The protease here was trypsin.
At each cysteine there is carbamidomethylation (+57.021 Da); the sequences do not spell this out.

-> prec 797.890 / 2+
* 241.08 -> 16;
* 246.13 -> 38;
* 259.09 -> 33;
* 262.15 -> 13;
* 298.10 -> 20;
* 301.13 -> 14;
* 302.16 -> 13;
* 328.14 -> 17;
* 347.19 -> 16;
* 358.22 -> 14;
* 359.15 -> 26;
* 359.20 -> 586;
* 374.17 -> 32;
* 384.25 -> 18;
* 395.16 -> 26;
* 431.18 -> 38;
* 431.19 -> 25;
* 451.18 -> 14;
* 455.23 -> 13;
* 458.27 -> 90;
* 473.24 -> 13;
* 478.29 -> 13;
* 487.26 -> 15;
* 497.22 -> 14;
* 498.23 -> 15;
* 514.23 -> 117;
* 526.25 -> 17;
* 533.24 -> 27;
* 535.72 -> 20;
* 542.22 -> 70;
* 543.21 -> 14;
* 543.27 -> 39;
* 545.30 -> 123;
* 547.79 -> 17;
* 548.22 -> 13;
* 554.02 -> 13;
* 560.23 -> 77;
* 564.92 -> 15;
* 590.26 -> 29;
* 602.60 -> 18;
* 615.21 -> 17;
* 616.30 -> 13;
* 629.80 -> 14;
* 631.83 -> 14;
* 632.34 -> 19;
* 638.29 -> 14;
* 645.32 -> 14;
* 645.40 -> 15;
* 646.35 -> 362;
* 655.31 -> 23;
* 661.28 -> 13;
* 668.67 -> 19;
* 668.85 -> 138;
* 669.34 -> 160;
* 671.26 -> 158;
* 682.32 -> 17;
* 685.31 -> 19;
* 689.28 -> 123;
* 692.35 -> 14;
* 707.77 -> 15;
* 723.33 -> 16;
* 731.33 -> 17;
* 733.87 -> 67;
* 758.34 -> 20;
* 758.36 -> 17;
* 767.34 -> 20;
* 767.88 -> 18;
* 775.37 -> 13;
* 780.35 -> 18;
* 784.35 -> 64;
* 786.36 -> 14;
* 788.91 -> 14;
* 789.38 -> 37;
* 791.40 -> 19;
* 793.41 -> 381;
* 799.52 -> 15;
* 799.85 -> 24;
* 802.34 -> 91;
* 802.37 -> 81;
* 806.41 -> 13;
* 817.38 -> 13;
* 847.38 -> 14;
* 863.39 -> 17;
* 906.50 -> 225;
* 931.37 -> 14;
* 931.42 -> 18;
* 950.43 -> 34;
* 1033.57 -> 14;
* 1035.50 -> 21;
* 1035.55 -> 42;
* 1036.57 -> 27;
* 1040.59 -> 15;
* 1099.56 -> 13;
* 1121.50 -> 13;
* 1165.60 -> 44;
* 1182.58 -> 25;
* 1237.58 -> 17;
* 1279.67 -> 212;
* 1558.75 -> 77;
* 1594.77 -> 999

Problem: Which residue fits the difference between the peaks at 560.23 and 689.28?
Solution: The gap comes to 129.05. The residue that fits is glutamate (E), residue mass 129.04.

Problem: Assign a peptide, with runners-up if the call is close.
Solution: EEGPFELFTSVPSR (0.99)

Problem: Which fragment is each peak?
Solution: 241.08 -> b2-H2O, 259.09 -> b2, 262.15 -> y2, 298.10 -> b3-H2O, 359.20 -> y3, 374.17 -> PFE internal, 395.16 -> b4-H2O, 431.19 -> EGPF internal, 458.27 -> y4, 542.22 -> b5-H2O, 545.30 -> y5, 560.23 -> b5, 631.83 -> y11-NH3++, 632.34 -> y11-NH3++ M+1, 646.35 -> y6, 668.85 -> y12++, 671.26 -> b6-H2O, 689.28 -> b6, 784.35 -> b7-H2O, 789.38 -> precursor-NH3++, 793.41 -> y7, 802.37 -> b7, 906.50 -> y8, 931.42 -> b8-H2O, 1035.55 -> y9, 1165.60 -> y10-NH3, 1279.67 -> y11, 1594.77 -> precursor

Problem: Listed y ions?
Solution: y2, y3, y4, y5, y6, y7, y8, y9, y11 and y12.